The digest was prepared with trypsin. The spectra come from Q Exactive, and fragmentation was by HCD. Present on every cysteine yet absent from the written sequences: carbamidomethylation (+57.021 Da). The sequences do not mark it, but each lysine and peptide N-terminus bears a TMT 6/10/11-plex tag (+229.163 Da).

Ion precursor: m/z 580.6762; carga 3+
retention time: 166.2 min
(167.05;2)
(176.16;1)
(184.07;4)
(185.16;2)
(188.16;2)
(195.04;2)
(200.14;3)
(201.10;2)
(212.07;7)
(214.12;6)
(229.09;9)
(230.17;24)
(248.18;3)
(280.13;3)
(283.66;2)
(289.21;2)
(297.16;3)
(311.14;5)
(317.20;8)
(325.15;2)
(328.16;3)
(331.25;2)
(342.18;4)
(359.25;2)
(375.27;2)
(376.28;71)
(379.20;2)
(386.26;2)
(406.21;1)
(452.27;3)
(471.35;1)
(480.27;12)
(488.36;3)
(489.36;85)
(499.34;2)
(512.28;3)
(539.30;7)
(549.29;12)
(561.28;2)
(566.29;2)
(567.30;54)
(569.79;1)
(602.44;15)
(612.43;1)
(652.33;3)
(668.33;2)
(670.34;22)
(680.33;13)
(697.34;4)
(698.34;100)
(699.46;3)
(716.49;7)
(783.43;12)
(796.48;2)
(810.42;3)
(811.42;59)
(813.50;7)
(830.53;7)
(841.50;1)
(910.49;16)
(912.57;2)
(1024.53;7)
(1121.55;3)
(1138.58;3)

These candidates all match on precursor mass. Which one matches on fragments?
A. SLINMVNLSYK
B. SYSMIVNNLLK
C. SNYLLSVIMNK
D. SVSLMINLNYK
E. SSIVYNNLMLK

Chosen: B (SYSMIVNNLLK).

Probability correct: 99%
Annotation:
  201.10 internal NN-CO
  214.12 internal VN
  229.09 internal NN
  230.17 whole tag
  289.21 a1
  317.20 b1
  328.16 internal VNN
  342.18 internal NNL
  359.25 y1-NH3
  376.28 y1
  452.27 a2
  471.35 y2-H2O
  480.27 b2
  489.36 y2
  539.30 a3
  549.29 b3-H2O
  567.30 b3
  602.44 y3
  670.34 a4
  680.33 b4-H2O
  698.34 b4
  699.46 y4-NH3
  716.49 y4
  783.43 a5
  811.42 b5
  813.50 y5-NH3
  830.53 y5
  910.49 b6
  912.57 y6-NH3
  1024.53 b7
  1121.55 b8-NH3
  1138.58 b8